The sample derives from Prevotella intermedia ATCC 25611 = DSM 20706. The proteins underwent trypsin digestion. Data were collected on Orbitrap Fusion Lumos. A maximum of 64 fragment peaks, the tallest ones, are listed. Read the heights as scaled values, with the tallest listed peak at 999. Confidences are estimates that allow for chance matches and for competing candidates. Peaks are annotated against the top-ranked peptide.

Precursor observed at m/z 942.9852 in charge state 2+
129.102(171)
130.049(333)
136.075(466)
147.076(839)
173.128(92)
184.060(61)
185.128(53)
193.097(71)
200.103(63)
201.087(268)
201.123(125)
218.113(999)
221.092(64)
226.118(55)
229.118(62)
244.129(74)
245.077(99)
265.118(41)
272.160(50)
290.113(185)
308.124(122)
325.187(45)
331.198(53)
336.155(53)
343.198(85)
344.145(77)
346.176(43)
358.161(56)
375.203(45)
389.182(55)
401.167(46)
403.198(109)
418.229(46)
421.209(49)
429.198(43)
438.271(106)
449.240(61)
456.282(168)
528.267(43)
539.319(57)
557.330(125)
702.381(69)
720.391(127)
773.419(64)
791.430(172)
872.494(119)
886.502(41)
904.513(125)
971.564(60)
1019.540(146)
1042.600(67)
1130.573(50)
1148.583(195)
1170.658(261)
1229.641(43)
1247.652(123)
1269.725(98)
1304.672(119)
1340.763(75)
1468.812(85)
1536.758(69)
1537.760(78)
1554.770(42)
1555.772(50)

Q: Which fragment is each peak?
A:
130.05 y1-NH3
136.08 immonium Y
147.08 y1
173.13 internal SI-CO
185.13 internal AL
193.10 internal GY-CO
200.10 y2-H2O
201.09 y2-NH3
201.12 internal SI
218.11 y2
221.09 internal GY
229.12 internal LD
244.13 internal DK
245.08 internal DE
265.12 internal TY
272.16 internal SIA
290.11 internal GYS-H2O
308.12 internal GYS
325.19 b3-H2O
331.20 y3
336.16 internal TYA
343.20 b3
344.15 internal DEV
358.16 internal LDE
401.17 internal DEVG
418.23 y4
421.21 internal GYSI
429.20 internal ALDE
438.27 b4-H2O
449.24 internal LTYA
456.28 b4
539.32 b5-H2O
557.33 b5
702.38 b6-H2O
720.39 b6
773.42 b7-H2O
791.43 b7
886.50 b8-H2O
904.51 b8
1019.54 b9
1130.57 b10-H2O
1148.58 b10
1229.64 b11-H2O
1247.65 b11
1304.67 b12
1536.76 b14-H2O
1537.76 b14-H2O isotope
1554.77 b14
1555.77 b14 isotope

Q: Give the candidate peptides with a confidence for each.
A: VDKLTYALDEVGYSIAQ (prob. 99%)

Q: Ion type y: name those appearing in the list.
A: y1, y2, y3 and y4.